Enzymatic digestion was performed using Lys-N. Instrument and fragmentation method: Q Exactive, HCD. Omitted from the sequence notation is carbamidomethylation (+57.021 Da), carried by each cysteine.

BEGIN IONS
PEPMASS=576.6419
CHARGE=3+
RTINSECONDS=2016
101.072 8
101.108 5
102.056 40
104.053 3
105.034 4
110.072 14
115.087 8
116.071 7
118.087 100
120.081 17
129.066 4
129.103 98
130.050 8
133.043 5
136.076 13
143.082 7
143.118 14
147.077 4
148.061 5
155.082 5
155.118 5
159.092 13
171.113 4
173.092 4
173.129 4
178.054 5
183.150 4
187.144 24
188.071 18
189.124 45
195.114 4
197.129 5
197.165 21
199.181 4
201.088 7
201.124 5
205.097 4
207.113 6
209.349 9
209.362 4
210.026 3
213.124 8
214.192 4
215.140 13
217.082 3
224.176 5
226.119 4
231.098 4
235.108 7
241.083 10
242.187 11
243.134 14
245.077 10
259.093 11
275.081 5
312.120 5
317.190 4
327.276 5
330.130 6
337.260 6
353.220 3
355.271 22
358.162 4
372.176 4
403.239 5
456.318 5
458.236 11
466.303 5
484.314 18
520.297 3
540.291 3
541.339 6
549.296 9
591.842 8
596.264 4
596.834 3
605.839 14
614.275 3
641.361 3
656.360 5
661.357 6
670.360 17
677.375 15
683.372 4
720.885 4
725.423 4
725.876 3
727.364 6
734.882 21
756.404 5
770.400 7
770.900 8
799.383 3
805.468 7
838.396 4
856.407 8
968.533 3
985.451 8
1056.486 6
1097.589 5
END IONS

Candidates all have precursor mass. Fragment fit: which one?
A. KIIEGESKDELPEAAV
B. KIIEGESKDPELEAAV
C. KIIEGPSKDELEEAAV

C

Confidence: very high, 99%
Marked peaks: 101.11 a1 | 102.06 imm. E | 118.09 y1 | 171.11 y2-H2O | 189.12 y2 | 214.19 a2 | 224.18 b2-H2O | 242.19 b2 | 312.12 int(EEA-H2O) | 327.28 a3 | 330.13 int(EEA) | 337.26 b3-H2O | 355.27 b3 | 358.16 int(DEL) | 372.18 int(ELE) | 456.32 a4 | 466.30 b4-H2O | 484.31 b4 | 540.29 b10-H2O^2+ | 541.34 b5 | 549.30 b10^2+ | 596.83 b11-H2O^2+ | 605.84 b11^2+ | 661.36 b12-H2O^2+ | 670.36 b12^2+ | 725.42 b7 | 725.88 b13-H2O^2+ | 734.88 b13^2+ | 770.40 b14^2+ | 770.90 b14^2+ isotope | 1097.59 b10